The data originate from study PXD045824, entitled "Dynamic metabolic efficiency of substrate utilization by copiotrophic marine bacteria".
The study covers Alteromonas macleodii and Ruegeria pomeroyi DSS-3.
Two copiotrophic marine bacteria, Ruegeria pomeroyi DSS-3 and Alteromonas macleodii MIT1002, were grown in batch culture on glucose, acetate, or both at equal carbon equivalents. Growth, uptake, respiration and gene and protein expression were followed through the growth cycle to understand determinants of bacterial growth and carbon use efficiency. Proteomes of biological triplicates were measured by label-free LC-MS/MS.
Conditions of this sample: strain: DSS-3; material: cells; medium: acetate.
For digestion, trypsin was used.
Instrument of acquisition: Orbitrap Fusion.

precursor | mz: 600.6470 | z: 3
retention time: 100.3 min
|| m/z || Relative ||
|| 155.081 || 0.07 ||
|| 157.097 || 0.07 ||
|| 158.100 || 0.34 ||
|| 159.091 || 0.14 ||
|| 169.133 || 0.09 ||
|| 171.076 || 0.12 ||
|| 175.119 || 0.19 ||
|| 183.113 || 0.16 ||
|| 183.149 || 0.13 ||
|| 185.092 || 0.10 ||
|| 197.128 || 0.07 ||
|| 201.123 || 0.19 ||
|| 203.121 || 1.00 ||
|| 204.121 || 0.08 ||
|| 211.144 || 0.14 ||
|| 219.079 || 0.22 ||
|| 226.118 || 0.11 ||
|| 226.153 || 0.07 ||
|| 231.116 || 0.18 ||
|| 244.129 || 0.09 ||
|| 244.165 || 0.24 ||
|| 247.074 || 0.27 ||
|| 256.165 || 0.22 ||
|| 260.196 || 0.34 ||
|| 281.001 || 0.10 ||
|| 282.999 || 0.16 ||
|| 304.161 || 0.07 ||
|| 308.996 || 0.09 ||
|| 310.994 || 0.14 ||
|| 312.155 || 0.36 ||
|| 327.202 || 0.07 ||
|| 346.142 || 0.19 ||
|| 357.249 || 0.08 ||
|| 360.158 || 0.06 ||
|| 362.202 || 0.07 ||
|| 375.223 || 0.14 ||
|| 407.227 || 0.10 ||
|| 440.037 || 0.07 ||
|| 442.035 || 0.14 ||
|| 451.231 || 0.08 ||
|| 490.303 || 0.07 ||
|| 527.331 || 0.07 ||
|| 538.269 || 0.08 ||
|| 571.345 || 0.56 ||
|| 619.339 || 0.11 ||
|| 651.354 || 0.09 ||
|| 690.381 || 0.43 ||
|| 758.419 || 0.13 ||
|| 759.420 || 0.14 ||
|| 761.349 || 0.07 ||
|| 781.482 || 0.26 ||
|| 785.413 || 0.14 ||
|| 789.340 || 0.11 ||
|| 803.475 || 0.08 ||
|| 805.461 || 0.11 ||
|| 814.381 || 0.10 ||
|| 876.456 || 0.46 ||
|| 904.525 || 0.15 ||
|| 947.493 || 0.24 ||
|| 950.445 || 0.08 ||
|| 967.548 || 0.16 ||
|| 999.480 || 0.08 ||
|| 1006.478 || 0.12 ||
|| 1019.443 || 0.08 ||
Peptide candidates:
1. MVDMLDKGEPLPVDLK - 90%
Mods: none; Matched intensity: 33%; Cleavages seen: 7 of 15; Protein match: Fumarate hydratase class I (SPO1498, Q5LTB6); Precursor neutral mass: 1798.919 Da; Order taken from the database: M1-V2, M4-K7, G8-E9, P10-L11, P12-V13, L15-K16
Fragment matches: 203.121 is a2, 231.116 is b2, 260.196 is y2, 312.155 is int. PVD, 346.142 is b3, 360.158 is int. DML, 375.223 is y3, 571.345 is y5, 781.482 is y7, 785.413 is y14^2, 967.548 is y9, 1019.443 is b9